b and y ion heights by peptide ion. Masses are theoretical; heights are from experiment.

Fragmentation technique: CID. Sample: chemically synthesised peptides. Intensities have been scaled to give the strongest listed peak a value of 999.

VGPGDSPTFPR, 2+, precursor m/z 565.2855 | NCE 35
272.172 = 50 "y2"; 419.240 = 10 "y3";
426.198 = 90 "b5"; 487.241 = 999 "y9^2";
513.230 = 20 "b6"; 515.751 = 280 "y10^2";
617.341 = 90 "y5"; 704.373 = 150 "y6";
819.400 = 30 "y7"; 858.399 = 20 "b9";
876.421 = 20 "y8"

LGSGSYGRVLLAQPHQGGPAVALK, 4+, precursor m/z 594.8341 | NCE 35
430.302 = 12 "y4"; 462.933 = 12 "y14^3";
495.772 = 35 "b10^2"; 537.806 = 47 "y11^2";
552.314 = 59 "b11^2"; 574.641 = 12 "b17^3";
604.692 = 47 "y18^3"; 637.354 = 94 "y13^2";
651.862 = 47 "b13^2"; 659.046 = 153 "y19^3";
688.057 = 82 "y20^3"; 693.896 = 153 "y14^2";
700.388 = 24 "b14^2"; 707.064 = 223 "y21^3";
712.435 = 35 "y8"; 736.075 = 999 "y22^3";
744.075 = 24 "b23^3"; 840.494 = 12 "y9"

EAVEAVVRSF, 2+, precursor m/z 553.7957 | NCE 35
166.086 = 100 "y1"; 201.087 = 70 "b2";
253.118 = 659 "y2"; 300.155 = 190 "b3";
404.222 = 40 "y7^2"; 409.219 = 729 "y3";
427.740 = 220 "b8^2"; 429.198 = 110 "b4";
453.756 = 180 "y8^2"; 471.256 = 320 "b9^2";
489.274 = 20 "y9^2"; 500.235 = 180 "b5";
508.288 = 999 "y4"; 599.304 = 280 "b6";
607.356 = 470 "y5"; 678.393 = 370 "y6";
698.372 = 280 "b7"; 807.436 = 370 "y7";
854.473 = 829 "b8"; 906.504 = 90 "y8";
941.505 = 200 "b9"

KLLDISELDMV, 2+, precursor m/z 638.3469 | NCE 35
242.186 = 10 "b2"; 249.127 = 250 "y2";
355.270 = 120 "b3"; 364.154 = 140 "y3";
470.297 = 170 "b4"; 477.238 = 140 "y4";
514.287 = 310 "b9^2"; 579.807 = 999 "b10^2";
583.381 = 839 "b5"; 606.280 = 340 "y5";
670.413 = 140 "b6"; 693.312 = 529 "y6";
799.456 = 270 "b7"; 806.396 = 80 "y7";
912.540 = 360 "b8"; 921.423 = 100 "y8";
1027.567 = 949 "b9"; 1158.608 = 370 "b10"

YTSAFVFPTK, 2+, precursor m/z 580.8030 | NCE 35
248.160 = 30 "y2"; 265.118 = 330 "b2";
345.213 = 260 "y3"; 352.150 = 20 "b3";
369.713 = 30 "y6^2"; 405.231 = 170 "y7^2";
423.187 = 70 "b4"; 448.747 = 40 "y8^2";
492.282 = 639 "y4"; 499.271 = 10 "y9^2";
570.256 = 80 "b5"; 591.350 = 260 "y5";
669.324 = 230 "b6"; 738.419 = 430 "y6";
809.456 = 120 "y7"; 816.393 = 90 "b7";
896.488 = 999 "y8"; 997.535 = 50 "y9";
1014.493 = 30 "b9"

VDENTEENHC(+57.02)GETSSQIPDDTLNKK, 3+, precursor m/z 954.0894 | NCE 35
389.251 = 20 "y3"; 458.188 = 20 "b4";
522.290 = 30 "y9^2"; 559.236 = 10 "b5";
603.382 = 80 "y5"; 629.836 = 20 "y11^2";
673.352 = 40 "y12^2"; 688.278 = 20 "b6";
718.409 = 100 "y6"; 723.875 = 70 "y13^2";
758.286 = 10 "b13^2"; 801.802 = 40 "b14^2";
816.907 = 30 "y15^2"; 817.321 = 40 "b7";
833.436 = 50 "y7"; 845.318 = 40 "b15^2";
896.923 = 40 "y16^2"; 909.348 = 120 "b16^2";
930.489 = 999 "y8"; 931.364 = 490 "b8";
965.890 = 50 "b17^2"; 1014.416 = 20 "b18^2";
1022.474 = 60 "y18^2"; 1043.573 = 100 "y9";
1068.423 = 40 "b9"; 1071.929 = 20 "b19^2";
1086.995 = 70 "y19^2"; 1129.443 = 20 "b20^2";
1151.516 = 70 "y20^2"; 1171.632 = 30 "y10";
1202.040 = 40 "y21^2"; 1228.453 = 30 "b10";
1258.664 = 40 "y11"; 1259.062 = 70 "y22^2";
1285.475 = 10 "b11"; 1323.583 = 30 "y23^2";
1345.696 = 20 "y12"; 1357.578 = 20 "b24^2";
1381.096 = 20 "y24^2"; 1414.518 = 50 "b12";
1515.565 = 20 "b13"; 1602.597 = 20 "b14";
1817.688 = 20 "b16"; 1930.772 = 20 "b17"

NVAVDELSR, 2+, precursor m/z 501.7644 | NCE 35
175.119 = 40 "y1"; 214.119 = 280 "b2";
262.151 = 60 "y2"; 285.156 = 170 "b3";
359.690 = 80 "y6^2"; 375.235 = 50 "y3";
384.224 = 160 "b4"; 395.209 = 20 "y7^2";
444.743 = 110 "y8^2"; 619.305 = 350 "y5";
628.294 = 20 "b6"; 718.373 = 270 "y6";
741.378 = 130 "b7"; 789.410 = 999 "y7";
828.410 = 20 "b8"

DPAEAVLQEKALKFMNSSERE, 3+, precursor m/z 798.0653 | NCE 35
284.124 = 75 "b3"; 304.162 = 38 "y2";
413.167 = 113 "b4"; 484.204 = 170 "b5";
500.214 = 38 "y8^2"; 520.236 = 75 "y4";
541.280 = 38 "b10^2"; 564.261 = 113 "y9^2";
576.798 = 57 "b11^2"; 583.272 = 207 "b6";
607.268 = 94 "y5"; 620.803 = 75 "y10^2";
633.340 = 57 "b12^2"; 656.322 = 189 "y11^2";
696.356 = 151 "b7"; 697.388 = 75 "b13^2";
720.369 = 189 "y12^2"; 721.311 = 358 "y6";
770.922 = 207 "b14^2"; 784.891 = 132 "y13^2";
824.415 = 94 "b8"; 836.442 = 57 "b15^2";
848.920 = 207 "y14^2"; 852.352 = 264 "y7";
893.464 = 57 "b16^2"; 905.462 = 754 "y15^2";
936.980 = 38 "b17^2"; 953.457 = 132 "b9";
954.996 = 660 "y16^2"; 980.496 = 38 "b18^2";
990.515 = 999 "y17^2"; 999.420 = 490 "y8";
1045.017 = 19 "b19^2"; 1055.036 = 585 "y18^2";
1081.552 = 38 "b10"; 1090.554 = 321 "y19^2";
1123.068 = 57 "b20^2"; 1127.515 = 94 "y9";
1152.589 = 94 "b11"; 1240.599 = 19 "y10";
1265.674 = 151 "b12"; 1311.636 = 57 "y11"

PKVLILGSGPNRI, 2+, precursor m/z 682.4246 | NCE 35
226.155 = 90 "b2"; 325.223 = 110 "b3";
438.307 = 130 "b4"; 499.299 = 130 "y4";
551.392 = 340 "b5"; 556.320 = 270 "y5";
616.877 = 310 "b12^2"; 633.898 = 70 "y12^2";
643.352 = 220 "y6"; 664.476 = 719 "b6";
700.374 = 999 "y7"; 721.497 = 160 "b7";
808.529 = 210 "b8"; 813.458 = 769 "y8";
865.551 = 120 "b9"; 926.542 = 370 "y9";
1039.626 = 350 "y10"; 1138.694 = 320 "y11"